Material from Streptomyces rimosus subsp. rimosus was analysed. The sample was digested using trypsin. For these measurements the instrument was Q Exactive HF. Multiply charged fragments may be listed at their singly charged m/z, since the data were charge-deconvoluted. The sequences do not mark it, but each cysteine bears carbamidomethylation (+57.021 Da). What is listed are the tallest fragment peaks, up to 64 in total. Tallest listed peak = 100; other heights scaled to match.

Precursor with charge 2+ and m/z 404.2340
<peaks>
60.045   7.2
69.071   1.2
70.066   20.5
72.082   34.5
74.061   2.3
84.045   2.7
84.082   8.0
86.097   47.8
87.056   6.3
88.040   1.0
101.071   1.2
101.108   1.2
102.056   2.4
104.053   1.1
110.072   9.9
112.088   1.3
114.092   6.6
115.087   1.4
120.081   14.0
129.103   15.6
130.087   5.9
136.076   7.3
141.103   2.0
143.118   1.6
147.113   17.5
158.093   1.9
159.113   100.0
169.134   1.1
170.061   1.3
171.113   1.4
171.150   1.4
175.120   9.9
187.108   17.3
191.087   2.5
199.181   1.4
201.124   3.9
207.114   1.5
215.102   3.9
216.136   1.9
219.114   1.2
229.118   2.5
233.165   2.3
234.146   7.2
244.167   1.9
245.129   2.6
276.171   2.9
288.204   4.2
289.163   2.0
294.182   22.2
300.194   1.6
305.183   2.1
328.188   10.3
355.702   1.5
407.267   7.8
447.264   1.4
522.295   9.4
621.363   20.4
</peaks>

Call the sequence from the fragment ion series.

The neutral mass of the precursor (m/z 404.2340, 2+) is 806.453 Da.

y fragments, read from the C-terminus, starting with one water and one proton (19.018):
y1 147.113: +128.095 = K
y2 294.182: +147.069 = F
y3 407.267: +113.085 = L/I
y4 522.295: +115.028 = D
y5 621.363: +99.068 = V
Difference between MH+ and the last y ion: 186.10 = a gap that could be W, or S + V

Sequence with mass gaps: <gap 186.10>VDLFK. I and L are not distinguished.

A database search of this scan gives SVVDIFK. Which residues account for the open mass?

The gap of 186.10 is SV, calculated 186.100.
Peptide mass: 806.454 Da (calculated).

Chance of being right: 0.99
Fragment ions: 60.05 is a1, 72.08 is Imm-V, 84.08 is Imm-K-17, 86.10 is Imm-L/I, 88.04 is Imm-D, 101.11 is Imm-K, 120.08 is Imm-F, 129.10 is y1-18, 130.09 is y1-17, 147.11 is y1, 159.11 is a2, 187.11 is b2, 201.12 is int DI-28, 215.10 is int VD, 229.12 is int DI, 276.17 is y2-18, 294.18 is y2, 328.19 is int VDI, 407.27 is y3, 522.30 is y4, 621.36 is y5